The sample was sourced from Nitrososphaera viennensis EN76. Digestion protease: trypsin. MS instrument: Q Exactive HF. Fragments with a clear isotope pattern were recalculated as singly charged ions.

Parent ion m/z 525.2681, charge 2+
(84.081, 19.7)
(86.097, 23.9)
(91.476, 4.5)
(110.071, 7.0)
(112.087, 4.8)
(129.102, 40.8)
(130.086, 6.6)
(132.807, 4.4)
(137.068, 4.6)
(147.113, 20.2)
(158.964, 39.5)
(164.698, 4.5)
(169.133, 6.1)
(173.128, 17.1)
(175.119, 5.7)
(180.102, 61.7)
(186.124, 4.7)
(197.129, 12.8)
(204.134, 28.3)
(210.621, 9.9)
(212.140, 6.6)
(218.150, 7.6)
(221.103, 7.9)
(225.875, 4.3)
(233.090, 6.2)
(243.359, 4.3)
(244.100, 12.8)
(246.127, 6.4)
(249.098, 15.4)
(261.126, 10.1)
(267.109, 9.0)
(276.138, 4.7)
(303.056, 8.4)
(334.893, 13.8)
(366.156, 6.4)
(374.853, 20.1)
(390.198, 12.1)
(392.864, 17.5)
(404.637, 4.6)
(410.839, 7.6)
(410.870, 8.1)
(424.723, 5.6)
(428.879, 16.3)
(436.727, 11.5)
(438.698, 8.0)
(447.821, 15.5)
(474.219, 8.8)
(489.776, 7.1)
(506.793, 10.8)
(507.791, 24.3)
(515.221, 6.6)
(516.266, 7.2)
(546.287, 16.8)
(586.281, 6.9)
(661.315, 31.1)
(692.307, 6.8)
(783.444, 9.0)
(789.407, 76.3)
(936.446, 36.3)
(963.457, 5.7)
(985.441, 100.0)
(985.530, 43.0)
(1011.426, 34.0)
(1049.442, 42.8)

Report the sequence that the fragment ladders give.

The precursor at m/z 525.2681 with charge 2+ has a neutral mass of 1048.522 Da.

Beginning at water plus a proton (19.018), read the y ions from the C-terminus:
y1 147.113: +128.095 = K
y2 204.134: +57.021 = G
y? 390.198: +186.064 = a gap that may be W, or A + D, or E + G (this step gives no order)
y? 546.287: +156.089 = a gap that may be R, or G + V (this step gives no order)
y? 661.315: +115.028 = D
y? 789.407: +128.092 = K
y? 936.446: +147.039 = M(+15.99)
The last y ion falls 113.08 short of MH+, which corresponds to L/I

From these steps alone: LM[Oxidation]KD<156.089><186.064>GK. I and L are not distinguished.

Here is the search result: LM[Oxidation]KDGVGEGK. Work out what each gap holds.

156.089: GV, 156.090 by calculation
186.064: GE, 186.064 by calculation
Calculated mass 1048.522 Da; observed 1048.522 Da.

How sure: 0.99
Labelled peaks: 84.08 (imm. K-NH3), 86.10 (imm. L/I), 129.10 (y1-H2O), 130.09 (y1-NH3), 147.11 (y1), 186.12 (y2-H2O), 197.13 (b2-CH4SO), 204.13 (y2), 261.13 (b2), 390.20 (y4), 516.27 (precursor-H2O^2+), 546.29 (y6), 661.32 (y7), 789.41 (y8), 936.45 (y9)